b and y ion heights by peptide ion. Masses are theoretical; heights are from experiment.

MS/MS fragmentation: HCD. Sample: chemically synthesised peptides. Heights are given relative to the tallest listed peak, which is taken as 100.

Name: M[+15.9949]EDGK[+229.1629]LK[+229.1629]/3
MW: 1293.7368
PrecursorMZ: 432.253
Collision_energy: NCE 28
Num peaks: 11
245.1835 1 y2++
277.0853 9 b2
376.2757 33 y1
392.1122 4 b3
403.6994 7 b5++
423.8125 7 y3++
452.3232 54 y4++
460.2415 2 b6++
489.3598 20 y2
509.8367 100 y5++
574.3580 30 y6++

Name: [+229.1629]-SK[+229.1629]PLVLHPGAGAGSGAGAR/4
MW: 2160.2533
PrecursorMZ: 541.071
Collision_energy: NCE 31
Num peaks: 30
175.1190 5 y1
303.1775 1 y3
337.7337 3 b2++
374.2146 1 y4
411.9410 10 b7+++
431.2361 5 y5
442.8021 4 b4++
444.2919 2 b8+++
463.2990 12 b9+++
464.7334 100 y12++
486.9781 11 b10+++
492.3363 22 b5++
505.9852 10 b11+++
518.2681 5 y6
529.6642 8 b12+++
533.2629 1 y13++
548.8784 77 b6++
575.2896 20 y7
577.6821 2 b14+++
617.4078 68 b7++
620.3683 2 b16+++
639.3754 2 b17+++
646.3267 8 y8
663.0545 1 b18+++
703.3482 23 y9
774.3853 14 y10
831.4067 23 y11
928.4595 18 y12
983.6653 4 b5
1096.7494 15 b6

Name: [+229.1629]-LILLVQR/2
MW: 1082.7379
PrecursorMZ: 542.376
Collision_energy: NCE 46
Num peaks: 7
175.1190 100 y1
343.2543 67 b1
456.3383 78 b2
515.3300 8 y4
569.4224 67 b3
628.4141 13 y5
741.4981 14 y6

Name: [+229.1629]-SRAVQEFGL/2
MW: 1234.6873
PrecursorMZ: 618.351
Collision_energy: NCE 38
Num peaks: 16
132.1019 18 y1
189.1234 33 y2
317.2022 3 b1
322.2081 10 b4++
336.1918 9 y3
386.2374 28 b5++
450.7587 100 b6++
473.3033 5 b2
524.2928 27 b7++
544.3405 2 b3
552.8036 23 b8++
643.4089 5 b4
771.4675 5 b5
900.5101 13 b6
1047.5785 2 b7
1104.6000 2 b8

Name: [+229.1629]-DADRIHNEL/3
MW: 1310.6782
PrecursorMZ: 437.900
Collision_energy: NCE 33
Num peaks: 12
132.1019 10 y1
261.1445 1 y2
313.1689 10 y5++
344.1848 30 b4++
345.1971 10 b1
391.2194 2 y6++
400.7268 10 b5++
469.2563 100 b6++
526.2778 48 b7++
531.2612 9 b3
590.7991 25 b8++
800.4464 1 b5

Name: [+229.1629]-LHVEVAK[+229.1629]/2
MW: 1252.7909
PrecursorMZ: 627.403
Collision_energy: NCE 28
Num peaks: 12
343.2543 100 b1
376.2757 28 y1
447.3128 39 y2
456.2792 50 y6++
480.3132 62 b2
546.3813 36 y3
579.3816 51 b3
675.4238 73 y4
708.4242 32 b4
774.4922 44 y5
807.4926 19 b5
911.5512 73 y6

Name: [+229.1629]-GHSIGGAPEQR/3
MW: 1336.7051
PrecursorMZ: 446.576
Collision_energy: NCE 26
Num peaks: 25
175.1190 3 y1
212.6289 10 b2++
256.1450 37 b3++
265.1401 24 y4++
300.6586 2 y5++
303.1775 14 y2
312.6870 11 b4++
341.1977 15 b5++
369.7084 29 b6++
405.2270 17 b7++
414.2221 2 y8++
424.2506 21 b2
432.2201 3 y3
511.2826 33 b3
518.2747 3 b9++
529.2729 42 y4
600.3100 5 y5
624.3667 3 b4
657.3315 16 y6
681.3881 2 b5
714.3529 100 y7
738.4096 3 b6
809.4467 6 b7
827.4370 6 y8
914.4690 1 y9

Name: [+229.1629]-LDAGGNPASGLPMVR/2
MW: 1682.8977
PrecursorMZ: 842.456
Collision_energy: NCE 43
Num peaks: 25
175.1190 64 y1
274.1874 8 y2
343.2543 34 b1
405.2278 6 y3
458.2812 100 b2
502.2806 41 y4
529.3184 18 b3
586.3398 18 b4
615.3647 11 y5
643.3613 22 b5
672.3862 11 y6
757.4042 87 b6
759.4182 11 y7
830.4553 5 y8
854.4570 6 b7
925.4941 8 b8
927.5081 29 y9
1012.5261 7 b9
1041.5510 8 y10
1069.5476 16 b10
1098.5724 5 y11
1155.5939 14 y12
1182.6316 8 b11
1226.6310 47 y13
1341.6580 12 y14

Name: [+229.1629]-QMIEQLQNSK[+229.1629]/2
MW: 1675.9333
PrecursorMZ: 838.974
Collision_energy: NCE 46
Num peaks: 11
358.2288 100 b1
376.2757 11 y1
463.3078 9 y2
489.2693 59 b2
577.3507 8 y3
602.3533 22 b3
705.4092 4 y4
731.3959 25 b4
818.4933 2 y5
859.4545 13 b5
972.5386 1 b6

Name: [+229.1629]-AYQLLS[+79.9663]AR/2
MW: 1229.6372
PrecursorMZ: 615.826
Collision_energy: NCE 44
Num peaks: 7
175.1190 100 y1
246.1561 26 y2
301.2073 57 b1
464.2707 56 b2
592.3292 96 b3
705.4133 30 b4
818.4974 4 b5

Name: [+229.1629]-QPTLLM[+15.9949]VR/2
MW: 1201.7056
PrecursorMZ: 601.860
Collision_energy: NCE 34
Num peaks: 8
175.1190 33 y1
274.1874 9 y2
358.2288 100 b1
556.3292 11 b3
669.4133 24 b4
782.4974 43 b5
845.4913 28 y7
929.5328 7 b6

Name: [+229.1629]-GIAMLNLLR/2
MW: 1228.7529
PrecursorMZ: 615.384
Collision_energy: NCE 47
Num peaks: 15
175.1190 100 y1
287.1917 43 b1
288.2030 17 y2
400.2757 35 b2
401.2871 12 y3
471.3128 89 b3
515.3300 6 y4
602.3533 94 b4
628.4141 4 y5
715.4374 33 b5
759.4545 3 y6
829.4803 37 b6
830.4917 20 y7
942.5644 2 b7
943.5757 3 y8

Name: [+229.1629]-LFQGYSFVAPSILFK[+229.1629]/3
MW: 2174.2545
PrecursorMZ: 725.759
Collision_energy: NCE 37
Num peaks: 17
343.2543 15 b1
376.2757 73 y1
467.3022 11 y6++
490.3227 13 b2
523.3442 100 y2
618.3813 26 b3
636.4282 64 y3
675.4027 31 b4
749.5123 20 y4
836.5443 18 y5
838.4661 27 b5
925.4981 58 b6
933.5970 82 y6
1004.6342 16 y7
1072.5665 64 b7
1171.6349 37 b8
1242.6720 23 b9

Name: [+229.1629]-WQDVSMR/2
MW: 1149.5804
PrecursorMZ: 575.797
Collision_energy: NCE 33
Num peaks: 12
175.1190 43 y1
306.1594 3 y2
393.1915 4 y3
416.2495 14 b1
492.2599 98 y4
544.3081 14 b2
607.2868 5 y5
659.3350 100 b3
735.3454 12 y6
758.4034 19 b4
845.4355 28 b5
976.4760 12 b6